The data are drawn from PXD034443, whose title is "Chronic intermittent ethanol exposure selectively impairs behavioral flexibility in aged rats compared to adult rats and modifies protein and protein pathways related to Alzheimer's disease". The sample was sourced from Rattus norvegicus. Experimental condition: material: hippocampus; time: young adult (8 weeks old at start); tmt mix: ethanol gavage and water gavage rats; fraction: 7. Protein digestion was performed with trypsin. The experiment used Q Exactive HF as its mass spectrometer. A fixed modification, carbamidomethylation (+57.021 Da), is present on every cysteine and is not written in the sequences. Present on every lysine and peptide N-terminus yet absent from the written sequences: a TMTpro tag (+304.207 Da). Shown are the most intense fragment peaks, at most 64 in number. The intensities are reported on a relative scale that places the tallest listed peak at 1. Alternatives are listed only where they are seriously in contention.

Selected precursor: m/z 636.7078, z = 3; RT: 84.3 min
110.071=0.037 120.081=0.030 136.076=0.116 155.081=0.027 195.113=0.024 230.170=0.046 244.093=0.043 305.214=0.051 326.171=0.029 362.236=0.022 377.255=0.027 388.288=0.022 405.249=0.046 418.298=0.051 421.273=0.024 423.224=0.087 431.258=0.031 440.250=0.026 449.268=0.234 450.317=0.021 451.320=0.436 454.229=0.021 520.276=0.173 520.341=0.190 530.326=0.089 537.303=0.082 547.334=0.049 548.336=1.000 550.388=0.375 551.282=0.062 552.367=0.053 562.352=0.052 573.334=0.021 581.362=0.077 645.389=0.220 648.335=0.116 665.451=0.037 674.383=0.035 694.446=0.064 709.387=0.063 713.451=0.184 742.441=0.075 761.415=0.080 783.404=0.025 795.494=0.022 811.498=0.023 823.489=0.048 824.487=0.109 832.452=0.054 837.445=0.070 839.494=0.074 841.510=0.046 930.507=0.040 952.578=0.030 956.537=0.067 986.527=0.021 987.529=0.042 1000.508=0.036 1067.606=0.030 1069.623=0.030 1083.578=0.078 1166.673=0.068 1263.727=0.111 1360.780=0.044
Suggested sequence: GSVPPPLDQYVK 99%
PTMs: only the fixed ones; Molecular formula: C76[13C]14H144N16[15N]4O24; Precursor error: +0.1 ppm; Share of listed intensity explained: 76%; Backbone bonds with an ion: 11 of 11; Observed mass: 1907.102 Da; Order taken from the database: none
Peak annotations:
ion	m/z
Imm-Y	136.076
int PP	195.113
int DQ	244.093
intact tag	305.214
int PLD	326.171
b1	362.236
int PPPL	405.249
a2	421.273
int PPLD	423.224
b2-H2O	431.258
b2	449.268
y1	451.320
int PLDQ	454.229
int PPPLD	520.276
a3	520.341
b3-H2O	530.326
b3	548.336
y2	550.388
int PPLDQ	551.282
b4	645.389
int PPPLDQ	648.335
y3	713.451
b5	742.441
a6	811.498
y4-NH3	824.487
b6	839.494
y4	841.510
b7	952.578
y5	956.537
b8	1067.606
y6	1069.623
y7	1166.673
y8	1263.727
y9	1360.780